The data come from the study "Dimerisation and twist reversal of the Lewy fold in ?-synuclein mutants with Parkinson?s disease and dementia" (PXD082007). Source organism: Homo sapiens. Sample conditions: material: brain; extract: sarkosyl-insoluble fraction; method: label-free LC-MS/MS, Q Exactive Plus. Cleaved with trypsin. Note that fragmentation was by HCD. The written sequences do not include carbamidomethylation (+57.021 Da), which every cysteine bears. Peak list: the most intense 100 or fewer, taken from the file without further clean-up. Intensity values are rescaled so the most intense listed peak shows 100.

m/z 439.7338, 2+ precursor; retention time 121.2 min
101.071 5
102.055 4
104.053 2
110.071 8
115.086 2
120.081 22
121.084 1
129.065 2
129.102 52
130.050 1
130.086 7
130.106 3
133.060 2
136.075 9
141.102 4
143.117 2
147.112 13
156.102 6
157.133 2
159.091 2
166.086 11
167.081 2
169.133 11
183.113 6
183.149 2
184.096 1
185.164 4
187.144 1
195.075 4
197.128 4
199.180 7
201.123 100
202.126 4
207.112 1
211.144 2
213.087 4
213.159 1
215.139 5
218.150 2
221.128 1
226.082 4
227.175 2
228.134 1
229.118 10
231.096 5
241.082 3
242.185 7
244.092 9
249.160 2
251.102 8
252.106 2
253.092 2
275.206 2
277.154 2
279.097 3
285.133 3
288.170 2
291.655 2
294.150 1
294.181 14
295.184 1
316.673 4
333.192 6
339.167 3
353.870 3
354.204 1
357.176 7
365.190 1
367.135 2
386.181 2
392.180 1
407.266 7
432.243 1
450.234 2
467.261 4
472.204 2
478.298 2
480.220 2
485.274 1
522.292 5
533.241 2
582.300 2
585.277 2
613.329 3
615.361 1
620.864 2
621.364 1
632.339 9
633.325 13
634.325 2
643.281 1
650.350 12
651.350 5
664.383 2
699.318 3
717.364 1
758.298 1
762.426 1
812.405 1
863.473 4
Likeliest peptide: DIQDLKF
Est. probability: 95%
Modifications: none | Chemical formula: C40H63N9O13 | Calculated monoisotopic mass: 877.4545 Da | Intensity explained: 48% | Cleavages seen: 5 of 6 | Protein: Pyruvate kinase PKM (PKM, P14618) | Residues: 225-231 | Species: Homo sapiens | Observed mass: 877.453 Da
Fragment annotation: 101.071 (Imm-Q) | 120.081 (Imm-F) | 121.084 (Imm-F iso1) | 166.086 (y1) | 201.123 (a2) | 202.126 (a2 iso1) | 229.118 (b2) | 242.185 (int. LK) | 244.092 (int. QD) | 277.154 (y2-NH3) | 294.181 (y2) | 295.184 (y2 iso1) | 316.673 (y5-H2O^2) | 339.167 (b3-H2O) | 357.176 (b3) | 407.266 (y3) | 472.204 (b4) | 485.274 (int. QDLK) | 522.292 (y4) | 632.339 (y5-H2O) | 633.325 (y5-NH3) | 634.325 (y5-NH3 iso1) | 650.350 (y5) | 651.350 (y5 iso1)